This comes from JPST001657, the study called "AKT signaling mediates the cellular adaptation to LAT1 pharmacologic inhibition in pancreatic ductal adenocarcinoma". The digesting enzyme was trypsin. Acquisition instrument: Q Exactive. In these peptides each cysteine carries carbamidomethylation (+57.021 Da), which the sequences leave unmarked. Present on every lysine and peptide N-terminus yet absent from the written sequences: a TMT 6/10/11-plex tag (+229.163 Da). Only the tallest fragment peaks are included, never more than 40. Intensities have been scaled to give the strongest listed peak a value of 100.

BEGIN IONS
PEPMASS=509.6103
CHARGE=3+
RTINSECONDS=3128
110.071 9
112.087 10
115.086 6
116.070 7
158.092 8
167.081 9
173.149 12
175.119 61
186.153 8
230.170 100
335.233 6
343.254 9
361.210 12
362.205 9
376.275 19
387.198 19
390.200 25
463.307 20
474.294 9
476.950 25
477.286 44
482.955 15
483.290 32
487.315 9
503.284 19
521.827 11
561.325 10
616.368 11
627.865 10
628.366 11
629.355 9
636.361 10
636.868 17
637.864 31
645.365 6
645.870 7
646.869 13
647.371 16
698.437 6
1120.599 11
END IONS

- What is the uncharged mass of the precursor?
  1525.809 Da; that is (m/z − 1.00728) times 3.

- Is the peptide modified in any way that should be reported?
  Yes - phosphorylation on S5.

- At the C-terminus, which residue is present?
  Arginine, symbol R.

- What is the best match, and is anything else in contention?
  CLIKS(ph)PDR
How sure: 99%

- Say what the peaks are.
  immonium R-NH3 at 112.09, y1-NH3 at 158.09, y1 at 175.12, tag ion at 230.17, a1 at 362.21, y3 at 387.20, b1 at 390.20, p-H3PO4+++ at 476.95, b4++ at 487.32, b2 at 503.28, b5-H3PO4++ at 521.83, b3 at 616.37, b7-H3PO4++ at 627.87, b7-H3PO4++ iso1 at 628.37, y7-NH3 at 1120.60

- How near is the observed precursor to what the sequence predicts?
  The expected m/z is 509.6104, making the error -0.2 ppm.

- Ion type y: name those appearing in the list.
  y1 and y3.

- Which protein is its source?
  Nuclear pore complex protein Nup98-Nup96 (NUP98, P52948), residues 835 to 842.